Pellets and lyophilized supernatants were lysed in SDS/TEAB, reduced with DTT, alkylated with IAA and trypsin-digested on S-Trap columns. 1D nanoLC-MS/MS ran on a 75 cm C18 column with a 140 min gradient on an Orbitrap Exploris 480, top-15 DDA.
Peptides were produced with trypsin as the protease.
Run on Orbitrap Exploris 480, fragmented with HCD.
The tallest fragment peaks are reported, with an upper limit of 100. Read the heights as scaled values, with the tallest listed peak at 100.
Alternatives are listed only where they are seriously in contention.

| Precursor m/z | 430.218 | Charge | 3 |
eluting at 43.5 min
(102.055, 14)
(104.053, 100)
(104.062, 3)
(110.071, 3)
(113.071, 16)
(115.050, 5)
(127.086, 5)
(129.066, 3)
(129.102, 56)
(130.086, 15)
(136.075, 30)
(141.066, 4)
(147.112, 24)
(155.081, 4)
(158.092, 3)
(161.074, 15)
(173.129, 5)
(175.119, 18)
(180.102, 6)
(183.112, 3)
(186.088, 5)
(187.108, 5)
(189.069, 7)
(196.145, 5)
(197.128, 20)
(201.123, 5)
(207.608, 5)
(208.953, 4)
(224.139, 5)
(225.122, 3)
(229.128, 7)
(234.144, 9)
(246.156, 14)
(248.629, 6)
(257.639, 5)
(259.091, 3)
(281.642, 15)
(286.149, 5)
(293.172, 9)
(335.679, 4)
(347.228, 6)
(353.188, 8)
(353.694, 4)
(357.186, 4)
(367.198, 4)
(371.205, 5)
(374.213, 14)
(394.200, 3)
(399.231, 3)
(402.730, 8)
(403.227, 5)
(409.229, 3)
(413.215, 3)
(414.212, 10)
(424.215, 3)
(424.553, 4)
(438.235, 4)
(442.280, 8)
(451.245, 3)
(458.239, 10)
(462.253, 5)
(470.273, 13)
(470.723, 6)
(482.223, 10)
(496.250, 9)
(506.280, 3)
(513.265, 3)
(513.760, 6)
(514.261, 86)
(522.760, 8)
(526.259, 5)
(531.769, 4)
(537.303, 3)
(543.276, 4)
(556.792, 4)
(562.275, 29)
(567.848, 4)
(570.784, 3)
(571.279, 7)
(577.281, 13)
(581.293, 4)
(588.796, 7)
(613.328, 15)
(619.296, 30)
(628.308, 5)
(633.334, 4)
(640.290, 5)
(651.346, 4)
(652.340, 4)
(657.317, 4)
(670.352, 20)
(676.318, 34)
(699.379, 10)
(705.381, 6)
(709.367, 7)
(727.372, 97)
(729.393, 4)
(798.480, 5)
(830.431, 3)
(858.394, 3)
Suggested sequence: ERLDVGGMGQAR
P(correct): 99%
Not ruled out: none found
Mods: none
Molecular formula: C51H89N19O18S
Theoretical neutral mass: 1287.6354 Da
Backbone bonds with an ion: 9 of 11
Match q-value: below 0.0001
Measured neutral mass: 1287.632 Da
Residues whose order the peaks leave open: E1-R2, M8-G9
Annotation: 102.055 (a_1), 104.053 (Imm-M), 115.050 (internal GG), 158.092 (y_1-NH3), 161.074 (internal GM-CO), 175.119 (y_1), 186.088 (internal GQ), 189.069 (internal GM), 207.608 (y_4-NH3 2+), 229.128 (y_2-NH3), 246.156 (y_2), 248.629 (b_4-H2O 2+), 281.642 (y_5 2+), 286.149 (b_2), 335.679 (b_6 2+), 357.186 (y_3-NH3), 374.213 (y_3), 399.231 (b_3), 414.212 (y_4-NH3), 424.215 (precursor-H2O 3+), 424.553 (precursor-H2O 3+ M+1), 496.250 (b_4-H2O), 514.261 (b_4), 562.275 (y_5), 613.328 (b_5), 619.296 (y_6), 652.340 (b_6-H2O), 670.352 (b_6), 676.318 (y_7), 699.379 (a_7), 709.367 (b_7-H2O), 727.372 (b_7)